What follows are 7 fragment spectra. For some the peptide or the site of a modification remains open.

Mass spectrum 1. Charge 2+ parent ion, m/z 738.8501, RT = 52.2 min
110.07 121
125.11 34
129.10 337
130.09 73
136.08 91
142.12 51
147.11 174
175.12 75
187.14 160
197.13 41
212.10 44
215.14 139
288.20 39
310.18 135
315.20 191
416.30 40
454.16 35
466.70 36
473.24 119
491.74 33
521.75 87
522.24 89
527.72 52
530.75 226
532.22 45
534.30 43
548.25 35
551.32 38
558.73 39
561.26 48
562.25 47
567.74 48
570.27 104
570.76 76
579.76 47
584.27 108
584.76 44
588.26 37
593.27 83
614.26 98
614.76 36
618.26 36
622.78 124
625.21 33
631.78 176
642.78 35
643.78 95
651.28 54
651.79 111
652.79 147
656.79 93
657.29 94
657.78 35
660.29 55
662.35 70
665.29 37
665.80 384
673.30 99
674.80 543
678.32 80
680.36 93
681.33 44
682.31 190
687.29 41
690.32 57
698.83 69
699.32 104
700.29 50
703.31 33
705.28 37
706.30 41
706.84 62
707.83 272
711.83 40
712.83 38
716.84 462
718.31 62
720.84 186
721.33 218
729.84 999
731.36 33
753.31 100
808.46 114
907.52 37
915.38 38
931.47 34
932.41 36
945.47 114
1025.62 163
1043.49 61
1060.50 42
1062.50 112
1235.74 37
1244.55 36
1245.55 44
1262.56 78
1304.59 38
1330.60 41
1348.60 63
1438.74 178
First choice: unidentified

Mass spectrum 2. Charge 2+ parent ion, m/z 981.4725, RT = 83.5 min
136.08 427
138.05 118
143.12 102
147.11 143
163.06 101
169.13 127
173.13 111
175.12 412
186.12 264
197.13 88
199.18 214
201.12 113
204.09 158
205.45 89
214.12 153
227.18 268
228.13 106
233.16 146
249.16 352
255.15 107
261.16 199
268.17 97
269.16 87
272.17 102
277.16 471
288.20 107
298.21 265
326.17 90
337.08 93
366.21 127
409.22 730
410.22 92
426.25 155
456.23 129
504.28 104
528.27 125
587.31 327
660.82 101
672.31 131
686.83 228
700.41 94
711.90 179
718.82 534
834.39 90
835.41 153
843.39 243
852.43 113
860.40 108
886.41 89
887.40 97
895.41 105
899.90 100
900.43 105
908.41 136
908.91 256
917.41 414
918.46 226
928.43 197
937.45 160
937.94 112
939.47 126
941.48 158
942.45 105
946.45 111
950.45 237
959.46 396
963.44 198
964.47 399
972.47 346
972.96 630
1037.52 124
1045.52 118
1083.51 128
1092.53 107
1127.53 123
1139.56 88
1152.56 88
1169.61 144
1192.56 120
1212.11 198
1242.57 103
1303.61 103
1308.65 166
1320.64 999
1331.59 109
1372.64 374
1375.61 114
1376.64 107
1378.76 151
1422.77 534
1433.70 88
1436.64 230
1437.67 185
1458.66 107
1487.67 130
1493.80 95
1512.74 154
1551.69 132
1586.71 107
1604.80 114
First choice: YLVQDTDEFILPTGANK with a potassium ion in place of a proton (+37.956 Da); the site is not settled
Confidence: strong, 90%
Interpreted peaks: {"Imm-Y": 136.08, "y1": 147.11, "a2": 249.16, "y2": 261.16, "b2": 277.16, "b4": 504.28, "y6": 587.31, "y12²⁺": 672.31, "y7": 700.41, "y15-H2O²⁺": 834.39, "y15²⁺": 843.39, "precursor-H2O²⁺": 972.47, "precursor-NH3²⁺": 972.96, "y10": 1127.53, "y11": 1242.57, "b11": 1375.61, "y13": 1458.66, "y14": 1586.71}

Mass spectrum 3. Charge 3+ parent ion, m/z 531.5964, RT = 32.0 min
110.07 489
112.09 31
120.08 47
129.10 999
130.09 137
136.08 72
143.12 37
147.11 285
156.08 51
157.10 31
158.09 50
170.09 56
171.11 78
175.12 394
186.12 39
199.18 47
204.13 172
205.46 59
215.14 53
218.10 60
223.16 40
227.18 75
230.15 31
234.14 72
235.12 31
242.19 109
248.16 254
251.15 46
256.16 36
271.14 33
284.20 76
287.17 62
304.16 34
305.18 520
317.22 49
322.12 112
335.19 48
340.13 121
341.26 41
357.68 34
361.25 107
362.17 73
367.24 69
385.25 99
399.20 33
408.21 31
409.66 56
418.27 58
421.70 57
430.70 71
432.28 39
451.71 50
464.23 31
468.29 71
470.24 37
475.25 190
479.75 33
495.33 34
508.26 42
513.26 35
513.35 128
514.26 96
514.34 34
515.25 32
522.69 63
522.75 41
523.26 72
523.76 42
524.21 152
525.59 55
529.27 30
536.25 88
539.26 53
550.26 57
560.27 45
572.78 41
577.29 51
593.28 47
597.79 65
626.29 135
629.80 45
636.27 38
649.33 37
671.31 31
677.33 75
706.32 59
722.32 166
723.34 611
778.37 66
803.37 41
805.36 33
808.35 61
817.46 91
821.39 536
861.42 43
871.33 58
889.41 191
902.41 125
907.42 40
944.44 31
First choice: [Glu->pyro-Glu]-ESTVHIETHQNTSK
Confidence: weak, 50%
Alternative assignments: none of these (weak, 50%)
Interpreted peaks: {"Imm-H": 110.07, "y1-H2O": 129.10, "y1-NH3": 130.09, "y1": 147.11, "y2": 234.14, "y3": 335.19, "y6²⁺": 357.68, "y7-H2O²⁺": 399.20, "y7²⁺": 408.21, "a5": 508.26, "precursor-H2O³⁺": 525.59, "y9²⁺": 529.27, "b5": 536.25, "y5-NH3": 560.27, "b10²⁺": 572.78, "y5": 577.29, "y10²⁺": 597.79, "b11²⁺": 629.80, "b6": 649.33, "b12-H2O²⁺": 671.31, "b7": 778.37, "b8-H2O": 861.42, "y8": 944.44}

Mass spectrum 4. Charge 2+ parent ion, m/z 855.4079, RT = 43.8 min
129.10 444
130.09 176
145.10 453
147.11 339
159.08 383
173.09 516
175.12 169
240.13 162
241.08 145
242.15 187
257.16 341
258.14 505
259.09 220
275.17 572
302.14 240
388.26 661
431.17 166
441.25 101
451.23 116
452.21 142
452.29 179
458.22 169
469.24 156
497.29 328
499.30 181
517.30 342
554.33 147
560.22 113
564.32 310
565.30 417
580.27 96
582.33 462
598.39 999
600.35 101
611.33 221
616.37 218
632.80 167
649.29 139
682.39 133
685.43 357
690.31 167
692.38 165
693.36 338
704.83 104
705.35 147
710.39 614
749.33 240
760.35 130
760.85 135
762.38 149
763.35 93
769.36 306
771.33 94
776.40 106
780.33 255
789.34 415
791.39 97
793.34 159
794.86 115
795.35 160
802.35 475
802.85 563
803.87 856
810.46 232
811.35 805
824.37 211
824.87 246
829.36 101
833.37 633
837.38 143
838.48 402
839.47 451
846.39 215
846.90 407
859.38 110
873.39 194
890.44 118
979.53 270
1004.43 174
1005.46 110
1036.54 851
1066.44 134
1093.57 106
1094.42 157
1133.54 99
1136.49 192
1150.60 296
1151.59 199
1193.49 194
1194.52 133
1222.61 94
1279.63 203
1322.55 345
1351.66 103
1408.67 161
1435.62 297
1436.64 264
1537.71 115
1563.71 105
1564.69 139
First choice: TAEEENPEH[Carbamidomethyl]VEIQK
Confidence: moderate, 75%
Alternative assignments: none of these (very weak, 25%)
Interpreted peaks: {"y1-H2O": 129.10, "y1-NH3": 130.09, "a2": 145.10, "y1": 147.11, "b2": 173.09, "y2-H2O": 257.16, "y2-NH3": 258.14, "y2": 275.17, "b3": 302.14, "y3": 388.26, "b4": 431.17, "y4": 517.30, "b5": 560.22, "y5": 616.37, "int(PEH[Carbamidomethyl]VE)": 649.29, "y11²⁺": 704.83, "y12-H2O²⁺": 760.35, "y12-NH3²⁺": 760.85, "int(PEH[Carbamidomethyl]VEI)": 762.38, "y12²⁺": 769.36, "b7": 771.33, "y6": 810.46, "precursor-H2O²⁺": 846.39, "precursor-NH3²⁺": 846.90, "y8": 1036.54, "a9": 1066.44, "b9": 1094.42, "y9": 1150.60, "b10": 1193.49, "y10": 1279.63, "b11": 1322.55, "y11": 1408.67, "b12": 1435.62, "y12": 1537.71, "b13": 1563.71}

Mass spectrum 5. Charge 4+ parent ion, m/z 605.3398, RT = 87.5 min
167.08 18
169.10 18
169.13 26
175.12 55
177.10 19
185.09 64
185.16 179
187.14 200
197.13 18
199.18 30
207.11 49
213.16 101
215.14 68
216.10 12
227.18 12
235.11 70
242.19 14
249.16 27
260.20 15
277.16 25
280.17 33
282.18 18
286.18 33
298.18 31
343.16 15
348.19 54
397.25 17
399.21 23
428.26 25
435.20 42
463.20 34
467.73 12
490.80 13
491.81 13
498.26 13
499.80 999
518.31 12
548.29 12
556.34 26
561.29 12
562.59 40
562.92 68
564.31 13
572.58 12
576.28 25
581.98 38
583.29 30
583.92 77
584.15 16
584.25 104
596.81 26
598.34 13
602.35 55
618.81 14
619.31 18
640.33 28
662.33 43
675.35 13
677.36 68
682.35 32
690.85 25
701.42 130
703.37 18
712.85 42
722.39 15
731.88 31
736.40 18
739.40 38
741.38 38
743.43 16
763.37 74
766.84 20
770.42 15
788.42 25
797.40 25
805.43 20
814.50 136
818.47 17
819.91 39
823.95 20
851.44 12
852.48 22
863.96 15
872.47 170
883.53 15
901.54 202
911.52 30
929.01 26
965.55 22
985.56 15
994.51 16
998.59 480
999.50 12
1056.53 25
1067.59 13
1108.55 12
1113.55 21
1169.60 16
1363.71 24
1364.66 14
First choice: TLAYLLPAIVHINH[Carbamidomethyl]QPYLER
Confidence: weak, 55%
Alternative assignments: TLAYLLPAIVH[Carbamidomethyl]INHQPYLER (very weak, 20%); none of these (very weak, 25%)
Localization is not certain.
Interpreted peaks for the first candidate: {"y1": 175.12, "a2": 187.14, "b2-H2O": 197.13, "b2": 215.14, "int(LPA)": 282.18, "b3": 286.18, "int(LAY)": 348.19, "int(PAIVH)": 518.31, "y14³⁺": 581.98, "y5": 677.36, "y10²⁺": 682.35, "b13-H2O²⁺": 701.42, "y11²⁺": 731.88, "y12²⁺": 788.42, "y6": 805.43, "y13²⁺": 823.95, "y14-NH3²⁺": 863.96, "y14²⁺": 872.47, "b16-NH3²⁺": 911.52, "y15²⁺": 929.01, "y16²⁺": 985.56, "y7": 999.50, "y8": 1113.55, "y10": 1363.71}

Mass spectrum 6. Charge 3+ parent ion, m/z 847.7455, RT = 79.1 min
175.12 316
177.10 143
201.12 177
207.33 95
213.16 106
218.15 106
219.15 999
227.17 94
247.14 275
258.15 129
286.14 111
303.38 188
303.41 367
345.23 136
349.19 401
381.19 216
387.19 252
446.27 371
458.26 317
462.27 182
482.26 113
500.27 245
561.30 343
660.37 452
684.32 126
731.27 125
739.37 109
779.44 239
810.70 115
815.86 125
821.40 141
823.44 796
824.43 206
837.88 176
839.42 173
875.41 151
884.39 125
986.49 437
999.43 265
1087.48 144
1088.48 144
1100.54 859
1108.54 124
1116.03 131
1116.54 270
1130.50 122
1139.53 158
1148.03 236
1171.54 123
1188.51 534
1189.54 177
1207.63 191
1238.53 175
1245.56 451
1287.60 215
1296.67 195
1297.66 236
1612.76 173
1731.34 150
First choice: FVDGLM[Oxidation]IHSGD[Carbamidomethyl]PVNYYVDTAVR
Confidence: weak, 45%
Alternative assignments: FVDGLM[Oxidation]IH[Carbamidomethyl]SGDPVNYYVDTAVR (very weak, 30%); none of these (very weak, 25%)
Localization is not certain.
Interpreted peaks for the first candidate: {"y1": 175.12, "a2": 219.15, "b2": 247.14, "int(DGL)": 286.14, "y3": 345.23, "int(VDTA)": 387.19, "y4": 446.27, "y5": 561.30, "y6": 660.37, "y7": 823.44, "y15²⁺": 875.41, "y8": 986.49, "y9": 1100.54, "y20-NH3²⁺": 1139.53, "y20²⁺": 1148.03, "b11": 1245.56, "y11": 1296.67, "y11 iso1": 1297.66, "y14": 1612.76}

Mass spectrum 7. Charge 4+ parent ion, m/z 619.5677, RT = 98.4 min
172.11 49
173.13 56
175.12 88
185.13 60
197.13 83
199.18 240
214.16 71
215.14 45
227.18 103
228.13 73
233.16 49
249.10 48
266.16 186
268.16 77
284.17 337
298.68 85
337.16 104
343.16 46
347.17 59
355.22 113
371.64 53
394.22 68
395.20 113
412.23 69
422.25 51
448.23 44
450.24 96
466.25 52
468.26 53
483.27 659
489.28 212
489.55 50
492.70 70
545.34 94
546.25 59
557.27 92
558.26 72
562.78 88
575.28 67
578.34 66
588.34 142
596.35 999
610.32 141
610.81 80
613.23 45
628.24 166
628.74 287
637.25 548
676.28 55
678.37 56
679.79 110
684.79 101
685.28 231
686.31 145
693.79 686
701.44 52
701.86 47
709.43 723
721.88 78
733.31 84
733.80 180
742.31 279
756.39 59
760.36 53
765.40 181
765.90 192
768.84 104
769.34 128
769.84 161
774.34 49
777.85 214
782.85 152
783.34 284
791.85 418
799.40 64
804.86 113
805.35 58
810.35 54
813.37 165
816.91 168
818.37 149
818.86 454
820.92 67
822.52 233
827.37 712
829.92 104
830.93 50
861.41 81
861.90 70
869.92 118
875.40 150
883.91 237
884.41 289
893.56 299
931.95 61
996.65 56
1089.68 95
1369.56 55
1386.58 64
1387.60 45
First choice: QAFLDELESSDLPVALLLAQHK and a calcium ion in place of two protons (+37.947 Da), position not fixed by the fragments
Confidence: strong, 90%
Source protein: CDK-activating kinase assembly factor MAT1 (MNAT1, P51948)
Interpreted peaks: {"a2": 172.11, "y2-H2O": 266.16, "int(PVA)": 268.16, "y2": 284.17, "y5²⁺": 298.68, "int(AQH)": 337.16, "b3": 347.17, "y6²⁺": 355.22, "y3-H2O": 394.22, "y3-NH3": 395.20, "y3": 412.23, "int(LAQH)": 450.24, "y4-NH3": 466.25, "y4": 483.27, "y10²⁺": 545.34, "b5-H2O": 557.27, "b5-NH3": 558.26, "b5": 575.28, "y5": 596.35, "y12²⁺": 678.37, "b6-H2O": 686.31, "y6": 709.43, "y13²⁺": 721.88, "y14-H2O²⁺": 756.39, "y14²⁺": 765.40, "y14²⁺ iso1": 765.90, "b7-H2O": 799.40, "y15-H2O²⁺": 820.92, "y7": 822.52, "y15²⁺": 829.92, "y8": 893.56, "y10": 1089.68, "b12-NH3": 1369.56, "b12": 1386.58}

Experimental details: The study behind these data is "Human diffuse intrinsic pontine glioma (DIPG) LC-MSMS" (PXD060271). Organism: Homo sapiens. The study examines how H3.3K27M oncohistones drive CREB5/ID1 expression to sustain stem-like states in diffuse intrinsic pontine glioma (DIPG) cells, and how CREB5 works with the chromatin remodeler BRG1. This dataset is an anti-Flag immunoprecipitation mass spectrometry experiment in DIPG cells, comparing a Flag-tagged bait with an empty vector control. Conditions of this sample: material: cells; extract: anti-Flag immunoprecipitation. The digestion used trypsin. Peptides were fragmented with HCD and the spectra were recorded on Q Exactive HF.